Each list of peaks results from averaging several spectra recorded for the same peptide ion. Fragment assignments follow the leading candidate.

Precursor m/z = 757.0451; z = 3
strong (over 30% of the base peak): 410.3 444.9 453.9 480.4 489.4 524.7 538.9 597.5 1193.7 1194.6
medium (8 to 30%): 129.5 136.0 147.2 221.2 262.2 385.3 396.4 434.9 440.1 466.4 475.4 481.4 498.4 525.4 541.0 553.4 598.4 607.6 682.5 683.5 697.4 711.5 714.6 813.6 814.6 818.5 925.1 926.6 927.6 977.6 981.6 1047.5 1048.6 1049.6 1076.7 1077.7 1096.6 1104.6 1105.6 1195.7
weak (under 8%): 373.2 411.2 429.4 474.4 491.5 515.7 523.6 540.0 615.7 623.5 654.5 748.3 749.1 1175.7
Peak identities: y1 (147.2), y2 (262.2), b7 2+ (410.3), b8 2+ (453.9), b9 2+ (489.4), b10 2+ (538.9), b5 (553.4), y12 2+ (597.5), b6 or y14 2+ (682.5), y7 (711.5), y9 (926.6), y9 iso1 (927.6), b9 (977.6), b10 (1076.7), b10 iso1 (1077.7), y11 (1096.6), y12-H2O (1175.7), y12 (1193.7), y12 iso1 (1194.6)
Peptide call: REPGIEHSAVPGLSQGSASFDK
P(correct): 0.99
Intensity explained: 47%; Stretches of unproven order: R1-I5, E6-H7, G12-L13, S14-Q15, G16-F20

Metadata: The specimen is from Zea mays. Fragmentation | HCD. Fragment m/z values are accurate only to about 0.5.